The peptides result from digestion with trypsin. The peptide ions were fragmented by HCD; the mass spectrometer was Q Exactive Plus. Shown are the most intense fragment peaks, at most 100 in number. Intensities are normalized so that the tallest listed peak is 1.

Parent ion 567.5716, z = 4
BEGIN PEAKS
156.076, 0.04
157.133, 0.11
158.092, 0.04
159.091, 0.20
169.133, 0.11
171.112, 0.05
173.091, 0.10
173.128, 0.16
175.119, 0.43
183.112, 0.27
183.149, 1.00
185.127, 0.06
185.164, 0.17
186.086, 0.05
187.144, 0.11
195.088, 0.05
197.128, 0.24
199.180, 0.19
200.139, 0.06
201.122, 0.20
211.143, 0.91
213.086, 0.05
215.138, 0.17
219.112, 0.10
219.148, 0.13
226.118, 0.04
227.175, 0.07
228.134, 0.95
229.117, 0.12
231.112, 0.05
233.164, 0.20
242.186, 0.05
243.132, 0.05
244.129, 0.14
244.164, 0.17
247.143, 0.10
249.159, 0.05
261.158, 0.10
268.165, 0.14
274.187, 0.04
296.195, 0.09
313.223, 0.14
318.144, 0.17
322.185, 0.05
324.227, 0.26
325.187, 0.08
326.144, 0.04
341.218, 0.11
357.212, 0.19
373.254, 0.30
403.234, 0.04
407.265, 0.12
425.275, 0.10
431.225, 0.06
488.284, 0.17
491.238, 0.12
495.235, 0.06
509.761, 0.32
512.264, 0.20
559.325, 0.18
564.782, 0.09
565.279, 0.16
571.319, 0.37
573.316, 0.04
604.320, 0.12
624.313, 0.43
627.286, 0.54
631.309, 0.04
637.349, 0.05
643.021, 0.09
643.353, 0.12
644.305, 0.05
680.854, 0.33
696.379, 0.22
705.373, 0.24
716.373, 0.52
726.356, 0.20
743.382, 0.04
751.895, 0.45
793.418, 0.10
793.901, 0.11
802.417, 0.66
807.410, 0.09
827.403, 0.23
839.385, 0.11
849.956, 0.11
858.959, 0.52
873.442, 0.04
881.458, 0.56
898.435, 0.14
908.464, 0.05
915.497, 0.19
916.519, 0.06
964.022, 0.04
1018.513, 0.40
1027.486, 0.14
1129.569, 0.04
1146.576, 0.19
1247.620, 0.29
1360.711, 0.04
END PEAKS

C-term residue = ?
Arginine, symbol R.

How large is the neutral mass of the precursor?
Take the m/z, subtract 1.00728, multiply what remains by 4, and you get 2266.257 Da.

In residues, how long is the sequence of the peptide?
The peptide is 22 residues long.

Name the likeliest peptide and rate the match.
AGVLPLLTAAITQHGQHADVVR 0.99

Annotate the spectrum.
- 183.149: internal-LP-CO
- 228.134: b3
- 211.143: internal-LP
- 802.417: y15++
- 881.458: y8
- 716.373: y13++
- 858.959: y16++
- 751.895: y14++
- 624.313: y11++
- 175.119: y1
- 1018.513: y9
- 680.854: y12++
- 509.761: y9++
- 373.254: y3
- 1247.620: y11
- 324.227: internal-LPL
- 197.128: internal-LT-H2O
- 696.379: y6
- 1146.576: y10
- 199.180: internal-LL-CO
- 357.212: internal-LTAA
- 915.497: y17++
- 559.325: y5
- 215.138: internal-LT
- 488.284: y4
- 565.279: y10-NH3++
- 244.129: internal-TAA
- 313.223: a4
- 643.353: y18+++ isotope
- 187.144: internal-LT-CO
- 849.956: y16-H2O++
- 793.901: y15-NH3++
- 341.218: b4
- 157.133: internal-AI-CO
- 793.418: y15-H2O++
- 425.275: internal-PLLT
- 173.091: internal-TA
- 643.021: y18+++
- 564.782: y10-H2O++
- 807.410: y7-NH3
- 227.175: internal-LL
- 185.127: internal-AI
- 200.139: a3
- 186.086: internal-GQ
- 195.088: internal-HG
- 158.092: y1-NH3
- 274.187: y2
- 226.118: internal-TAA-H2O
- 743.382: y14-NH3++
- 964.022: y18++
- 1360.711: y12